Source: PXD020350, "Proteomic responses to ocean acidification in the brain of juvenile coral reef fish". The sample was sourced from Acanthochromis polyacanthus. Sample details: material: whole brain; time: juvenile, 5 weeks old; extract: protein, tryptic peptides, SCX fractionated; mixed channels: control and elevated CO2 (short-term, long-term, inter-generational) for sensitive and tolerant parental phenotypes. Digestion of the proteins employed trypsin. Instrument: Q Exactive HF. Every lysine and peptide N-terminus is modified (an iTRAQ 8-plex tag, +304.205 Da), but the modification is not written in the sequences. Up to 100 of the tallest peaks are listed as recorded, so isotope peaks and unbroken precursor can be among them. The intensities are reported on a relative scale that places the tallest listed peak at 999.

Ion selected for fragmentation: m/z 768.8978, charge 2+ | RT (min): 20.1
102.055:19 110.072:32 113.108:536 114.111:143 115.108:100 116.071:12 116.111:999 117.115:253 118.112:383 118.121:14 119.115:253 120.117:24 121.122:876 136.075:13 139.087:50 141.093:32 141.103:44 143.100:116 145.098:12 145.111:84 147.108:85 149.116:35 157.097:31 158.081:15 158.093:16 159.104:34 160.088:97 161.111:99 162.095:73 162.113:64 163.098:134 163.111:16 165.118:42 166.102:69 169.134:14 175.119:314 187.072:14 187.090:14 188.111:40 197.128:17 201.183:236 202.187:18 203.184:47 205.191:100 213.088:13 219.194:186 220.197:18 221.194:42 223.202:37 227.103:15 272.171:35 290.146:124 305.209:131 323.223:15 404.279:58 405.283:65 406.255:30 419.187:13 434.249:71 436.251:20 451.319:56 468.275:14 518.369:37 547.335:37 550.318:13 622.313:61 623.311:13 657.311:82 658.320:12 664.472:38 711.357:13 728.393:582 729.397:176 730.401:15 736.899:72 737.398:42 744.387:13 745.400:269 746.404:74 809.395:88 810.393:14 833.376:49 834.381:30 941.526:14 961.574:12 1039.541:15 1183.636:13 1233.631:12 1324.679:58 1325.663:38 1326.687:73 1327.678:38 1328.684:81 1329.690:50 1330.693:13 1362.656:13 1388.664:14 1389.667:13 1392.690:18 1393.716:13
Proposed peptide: ELM[+15.9949]DPVIEDR (99%)
Monoisotopic mass: 1535.7808 Da | Neutral mass: 1535.781 Da
Identified fragments: 102.06 (Imm-E), 113.11 (reporter), 114.11 (reporter), 115.11 (reporter), 116.11 (reporter), 117.12 (reporter), 118.11 (reporter), 118.12 (reporter), 119.12 (reporter), 120.12 (reporter), 121.12 (reporter), 158.09 (y1-17), 175.12 (y1), 290.15 (y2), 406.26 (a1), 419.19 (y3), 434.25 (b1), 547.34 (b2), 711.36 (y6-17), 728.39 (y6), 729.40 (y6 13C), 730.40 (y6 13C2), 736.90 (prec-64(2+)), 737.40 (prec-64(2+) 13C), 745.40 (b4-64), 746.40 (b4-64 13C), 809.40 (b4), 810.39 (b4 13C), 941.53 (b6-64), 1039.54 (y9-64), 1362.66 (b9)